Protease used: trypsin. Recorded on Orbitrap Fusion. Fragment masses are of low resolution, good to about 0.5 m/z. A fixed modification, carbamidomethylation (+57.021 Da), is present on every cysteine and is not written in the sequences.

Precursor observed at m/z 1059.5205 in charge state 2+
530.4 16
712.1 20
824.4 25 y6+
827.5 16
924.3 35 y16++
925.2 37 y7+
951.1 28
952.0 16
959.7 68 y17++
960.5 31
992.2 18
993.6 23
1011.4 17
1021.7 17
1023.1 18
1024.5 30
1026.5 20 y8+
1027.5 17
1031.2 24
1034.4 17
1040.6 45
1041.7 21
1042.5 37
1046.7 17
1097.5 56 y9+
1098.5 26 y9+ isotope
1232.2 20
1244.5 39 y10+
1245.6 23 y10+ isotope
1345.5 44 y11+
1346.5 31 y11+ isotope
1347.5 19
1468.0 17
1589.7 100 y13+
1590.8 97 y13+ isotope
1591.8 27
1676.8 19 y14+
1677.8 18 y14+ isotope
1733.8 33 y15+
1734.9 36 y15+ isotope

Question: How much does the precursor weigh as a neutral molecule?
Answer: Taking the proton mass 1.00728 off the m/z and then multiplying by 2 gives 2117.026 Da.

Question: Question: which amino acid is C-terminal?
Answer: It is arginine (R).

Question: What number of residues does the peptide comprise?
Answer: Peptide length = 19 residues.

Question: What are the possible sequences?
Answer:
* SIALGSPFTFATTLEDEYR | 99%

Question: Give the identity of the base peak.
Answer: Ion y13+ is the peak at m/z 1589.7: the last 13 residues (PFTFATTLEDEYR), charge 1+.

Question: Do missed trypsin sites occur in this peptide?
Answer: No, none.

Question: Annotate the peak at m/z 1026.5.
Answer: It is y8+ at m/z 1026.5: the last 8 residues (TTLEDEYR), charge 1+.